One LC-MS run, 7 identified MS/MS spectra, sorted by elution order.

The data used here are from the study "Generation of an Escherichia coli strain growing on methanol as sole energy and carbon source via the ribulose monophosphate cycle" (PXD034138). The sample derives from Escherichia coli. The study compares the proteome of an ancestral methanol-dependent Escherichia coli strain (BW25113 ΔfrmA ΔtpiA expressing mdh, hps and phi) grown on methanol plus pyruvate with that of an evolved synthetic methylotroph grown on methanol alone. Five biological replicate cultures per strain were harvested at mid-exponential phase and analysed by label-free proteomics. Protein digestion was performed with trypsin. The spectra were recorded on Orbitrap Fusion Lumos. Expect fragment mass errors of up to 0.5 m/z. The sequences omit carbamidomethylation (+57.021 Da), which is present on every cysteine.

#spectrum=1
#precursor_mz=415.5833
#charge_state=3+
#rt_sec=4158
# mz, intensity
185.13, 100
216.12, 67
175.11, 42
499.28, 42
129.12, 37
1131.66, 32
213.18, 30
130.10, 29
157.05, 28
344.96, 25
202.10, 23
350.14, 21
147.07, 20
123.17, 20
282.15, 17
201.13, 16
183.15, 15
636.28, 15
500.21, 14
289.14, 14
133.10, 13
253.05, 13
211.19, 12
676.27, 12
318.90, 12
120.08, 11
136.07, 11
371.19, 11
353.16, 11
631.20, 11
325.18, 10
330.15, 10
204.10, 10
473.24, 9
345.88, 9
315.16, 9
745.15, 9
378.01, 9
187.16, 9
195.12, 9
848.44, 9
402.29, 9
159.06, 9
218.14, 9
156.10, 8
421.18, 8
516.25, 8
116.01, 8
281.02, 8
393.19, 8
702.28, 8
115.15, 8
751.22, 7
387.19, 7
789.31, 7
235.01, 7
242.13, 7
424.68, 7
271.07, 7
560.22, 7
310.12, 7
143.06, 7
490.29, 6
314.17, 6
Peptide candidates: {"LVLAPDHPLAAK": "almost certain"}
Modifications: none
Calculated monoisotopic mass: 1243.7289 Da
Bonds covered: 10 of 11
Assigned peaks:
m/z 129.12: y1-H2O
m/z 147.07: y1
m/z 185.13: a2
m/z 195.12: b2-H2O
m/z 201.13: y2-NH3
m/z 213.18: b2
m/z 218.14: y2
m/z 271.07: y3-H2O
m/z 289.14: y3
m/z 318.90: y6 2+
m/z 344.96: y10 3+
m/z 378.01: y11 3+
m/z 402.29: y4
m/z 424.68: y8 2+
m/z 499.28: y5
m/z 500.21: y5 iso1
m/z 636.28: y6
m/z 751.22: y7
m/z 848.44: y8
m/z 1131.66: y11

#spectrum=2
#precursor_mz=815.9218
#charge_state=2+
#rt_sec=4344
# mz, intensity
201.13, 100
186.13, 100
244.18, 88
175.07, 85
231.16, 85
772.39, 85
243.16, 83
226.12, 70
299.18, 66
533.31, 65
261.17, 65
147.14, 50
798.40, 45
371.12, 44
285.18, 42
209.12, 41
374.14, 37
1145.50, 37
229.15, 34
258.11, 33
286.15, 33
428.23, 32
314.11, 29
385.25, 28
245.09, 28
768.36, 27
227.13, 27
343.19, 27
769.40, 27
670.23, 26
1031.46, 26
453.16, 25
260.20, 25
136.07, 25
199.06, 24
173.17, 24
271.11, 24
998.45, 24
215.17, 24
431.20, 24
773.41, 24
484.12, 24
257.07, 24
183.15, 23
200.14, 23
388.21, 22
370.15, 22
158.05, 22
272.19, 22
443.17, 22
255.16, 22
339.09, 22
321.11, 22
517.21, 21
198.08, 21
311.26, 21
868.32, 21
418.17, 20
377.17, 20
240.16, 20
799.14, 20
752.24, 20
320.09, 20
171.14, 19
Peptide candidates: {"DIGKHFSVNQMINK": "almost certain"}
Modifications: none
Calculated monoisotopic mass: 1629.8297 Da
Bonds covered: 5 of 13
Assigned peaks:
m/z 147.14: y1
m/z 201.13: a2
m/z 229.15: b2
m/z 243.16: y2-H2O
m/z 258.11: a3
m/z 261.17: y2
m/z 374.14: y3
m/z 533.31: b5-H2O
m/z 768.36: b7-NH3
m/z 998.45: b9

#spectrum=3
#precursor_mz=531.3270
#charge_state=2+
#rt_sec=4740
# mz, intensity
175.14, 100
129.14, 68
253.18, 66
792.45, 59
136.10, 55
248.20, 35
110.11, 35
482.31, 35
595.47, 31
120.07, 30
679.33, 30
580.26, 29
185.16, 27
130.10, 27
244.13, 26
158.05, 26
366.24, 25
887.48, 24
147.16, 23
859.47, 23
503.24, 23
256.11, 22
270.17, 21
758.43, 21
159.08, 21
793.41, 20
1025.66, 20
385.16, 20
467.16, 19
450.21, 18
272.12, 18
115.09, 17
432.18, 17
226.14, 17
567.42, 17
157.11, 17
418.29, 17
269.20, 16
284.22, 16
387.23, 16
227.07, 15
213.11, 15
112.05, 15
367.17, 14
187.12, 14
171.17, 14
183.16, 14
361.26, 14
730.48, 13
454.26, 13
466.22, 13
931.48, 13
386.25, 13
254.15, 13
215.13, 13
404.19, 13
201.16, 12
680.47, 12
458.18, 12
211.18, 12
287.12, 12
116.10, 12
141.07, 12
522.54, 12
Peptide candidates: {"LRLVIYER": "almost certain"}
Modifications: none
Calculated monoisotopic mass: 1060.6393 Da
Bonds covered: 6 of 7
Assigned peaks:
m/z 136.10: immonium Y
m/z 157.11: y1-H2O
m/z 158.05: y1-NH3
m/z 175.14: y1
m/z 253.18: b2-NH3
m/z 270.17: b2
m/z 287.12: y2-NH3
m/z 366.24: b3-NH3
m/z 450.21: y3-NH3
m/z 467.16: y3
m/z 482.31: b4
m/z 522.54: precursor-H2O 2+
m/z 567.42: a5
m/z 580.26: y4
m/z 595.47: b5
m/z 679.33: y5
m/z 680.47: y5 iso1
m/z 730.48: a6
m/z 758.43: b6
m/z 792.45: y6
m/z 793.41: y6 iso1
m/z 859.47: a7
m/z 887.48: b7
m/z 931.48: y7-NH3

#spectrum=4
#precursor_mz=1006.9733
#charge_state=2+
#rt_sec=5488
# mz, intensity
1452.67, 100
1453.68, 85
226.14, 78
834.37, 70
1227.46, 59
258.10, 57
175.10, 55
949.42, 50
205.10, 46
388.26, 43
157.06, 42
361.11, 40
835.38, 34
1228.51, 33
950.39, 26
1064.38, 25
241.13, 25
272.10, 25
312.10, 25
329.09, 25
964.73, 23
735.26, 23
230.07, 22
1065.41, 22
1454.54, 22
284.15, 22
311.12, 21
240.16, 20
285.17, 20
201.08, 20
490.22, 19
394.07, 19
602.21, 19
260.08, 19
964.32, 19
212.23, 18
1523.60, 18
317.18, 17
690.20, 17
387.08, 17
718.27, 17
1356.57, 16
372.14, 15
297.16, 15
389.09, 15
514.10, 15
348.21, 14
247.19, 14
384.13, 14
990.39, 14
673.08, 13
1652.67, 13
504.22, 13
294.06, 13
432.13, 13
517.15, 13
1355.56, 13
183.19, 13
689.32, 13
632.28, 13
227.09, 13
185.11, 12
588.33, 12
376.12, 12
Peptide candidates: {"TMQEAPKYDDVFAEVNR": "almost certain"}
Modifications: none
Calculated monoisotopic mass: 2011.9309 Da
Bonds covered: 12 of 16
Assigned peaks:
m/z 157.06: y1-H2O
m/z 175.10: y1
m/z 205.10: a2
m/z 272.10: y2-NH3
m/z 361.11: b3
m/z 388.26: y3
m/z 389.09: y3 iso1
m/z 490.22: b4
m/z 517.15: y4
m/z 588.33: y5
m/z 718.27: y6-NH3
m/z 735.26: y6
m/z 834.37: y7
m/z 835.38: y7 iso1
m/z 949.42: y8
m/z 950.39: y8 iso1
m/z 1064.38: b9 or y9
m/z 1227.46: y10
m/z 1228.51: y10 iso1
m/z 1355.56: y11
m/z 1452.67: y12
m/z 1453.68: y12 iso1
m/z 1523.60: y13
m/z 1652.67: y14

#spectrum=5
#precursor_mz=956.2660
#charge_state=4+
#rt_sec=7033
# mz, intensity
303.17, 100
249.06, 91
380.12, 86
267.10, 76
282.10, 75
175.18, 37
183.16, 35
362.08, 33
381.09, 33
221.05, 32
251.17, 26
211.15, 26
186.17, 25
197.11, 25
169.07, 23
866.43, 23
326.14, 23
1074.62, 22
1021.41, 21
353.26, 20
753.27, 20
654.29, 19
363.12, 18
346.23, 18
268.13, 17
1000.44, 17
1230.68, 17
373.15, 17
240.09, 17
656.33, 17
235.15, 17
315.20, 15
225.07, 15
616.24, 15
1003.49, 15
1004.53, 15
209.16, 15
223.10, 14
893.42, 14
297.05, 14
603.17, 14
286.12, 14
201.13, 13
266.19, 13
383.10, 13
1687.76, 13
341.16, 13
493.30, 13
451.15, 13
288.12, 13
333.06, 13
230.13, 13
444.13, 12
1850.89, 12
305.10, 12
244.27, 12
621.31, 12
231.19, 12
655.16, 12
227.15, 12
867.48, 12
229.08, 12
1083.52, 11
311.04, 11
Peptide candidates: {"EHLIQFGGAEPVEGKPIAVYGAGTGLGVAHLVHVDKR": "highly likely"}
Modifications: none
Calculated monoisotopic mass: 3821.0377 Da
Bonds covered: 12 of 36
Assigned peaks:
m/z 175.18: y1
m/z 249.06: b2-H2O
m/z 267.10: b2
m/z 286.12: y2-NH3
m/z 303.17: y2
m/z 311.04: b5 2+
m/z 362.08: b3-H2O
m/z 380.12: b3
m/z 493.30: b4
m/z 621.31: b5
m/z 654.29: y5
m/z 753.27: y6
m/z 866.43: y7
m/z 867.48: y7 iso1
m/z 1003.49: y8
m/z 1074.62: y9
m/z 1230.68: y11

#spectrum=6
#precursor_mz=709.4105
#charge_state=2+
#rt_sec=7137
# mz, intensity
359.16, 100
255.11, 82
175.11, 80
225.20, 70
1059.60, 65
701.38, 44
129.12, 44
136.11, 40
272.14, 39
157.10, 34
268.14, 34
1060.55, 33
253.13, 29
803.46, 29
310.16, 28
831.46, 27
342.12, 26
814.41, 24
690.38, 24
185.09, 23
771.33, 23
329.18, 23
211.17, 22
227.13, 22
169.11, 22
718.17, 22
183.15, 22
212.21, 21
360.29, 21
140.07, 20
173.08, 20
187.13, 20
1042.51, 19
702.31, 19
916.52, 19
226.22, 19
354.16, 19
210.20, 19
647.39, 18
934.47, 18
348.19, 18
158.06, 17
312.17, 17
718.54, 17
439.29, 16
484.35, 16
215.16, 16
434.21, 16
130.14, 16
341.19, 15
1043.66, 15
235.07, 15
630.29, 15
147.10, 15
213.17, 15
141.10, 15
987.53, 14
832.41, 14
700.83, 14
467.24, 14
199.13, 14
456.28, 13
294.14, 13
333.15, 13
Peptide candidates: {"RLTIYALLDSPR": "almost certain"}
Modifications: none
Calculated monoisotopic mass: 1416.8089 Da
Bonds covered: 7 of 11
Assigned peaks:
m/z 129.12: a1
m/z 136.11: immonium Y
m/z 157.10: y1-H2O
m/z 175.11: y1
m/z 253.13: b2-NH3
m/z 255.11: y2-NH3
m/z 272.14: y2
m/z 341.19: y3-H2O
m/z 354.16: b3-NH3
m/z 359.16: y3
m/z 360.29: y3 iso1
m/z 456.28: a4
m/z 467.24: b4-NH3
m/z 484.35: b4
m/z 630.29: b5-NH3
m/z 647.39: b5
m/z 690.38: a6
m/z 718.54: b6
m/z 771.33: y7
m/z 803.46: a7
m/z 814.41: b7-NH3
m/z 831.46: b7
m/z 832.41: b7 iso1
m/z 916.52: a8 or y8-H2O
m/z 934.47: y8
m/z 1042.51: b9-NH3
m/z 1043.66: b9-NH3 iso1
m/z 1059.60: b9
m/z 1060.55: b9 iso1

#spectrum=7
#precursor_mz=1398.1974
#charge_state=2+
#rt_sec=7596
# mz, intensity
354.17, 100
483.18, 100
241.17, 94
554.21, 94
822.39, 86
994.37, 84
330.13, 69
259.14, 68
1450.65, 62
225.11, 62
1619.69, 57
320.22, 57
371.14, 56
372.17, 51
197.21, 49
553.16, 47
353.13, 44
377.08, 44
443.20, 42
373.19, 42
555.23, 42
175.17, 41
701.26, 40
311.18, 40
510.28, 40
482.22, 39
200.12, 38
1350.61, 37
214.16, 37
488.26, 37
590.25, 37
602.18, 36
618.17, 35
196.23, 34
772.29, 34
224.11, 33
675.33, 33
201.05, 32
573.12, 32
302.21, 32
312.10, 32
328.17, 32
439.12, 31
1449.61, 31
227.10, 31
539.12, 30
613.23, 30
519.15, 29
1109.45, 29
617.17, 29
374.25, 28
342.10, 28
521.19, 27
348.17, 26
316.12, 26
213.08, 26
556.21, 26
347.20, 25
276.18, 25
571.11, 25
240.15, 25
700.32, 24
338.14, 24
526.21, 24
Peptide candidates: {"QLEEAFVSAQKDPEFQAQFNDLLK": "highly likely"}
Modifications: none
Calculated monoisotopic mass: 2794.3814 Da
Bonds covered: 5 of 23
Assigned peaks:
m/z 214.16: a2
m/z 224.11: b2-H2O
m/z 225.11: b2-NH3
m/z 353.13: b3-H2O
m/z 354.17: b3-NH3
m/z 371.14: b3
m/z 482.22: b4-H2O
m/z 483.18: b4-NH3
m/z 488.26: y4
m/z 553.16: b5-H2O
m/z 554.21: b5-NH3
m/z 555.23: b5-NH3 iso1
m/z 571.11: b5
m/z 602.18: y5
m/z 700.32: b6-H2O
m/z 701.26: b6-NH3
m/z 1449.61: y12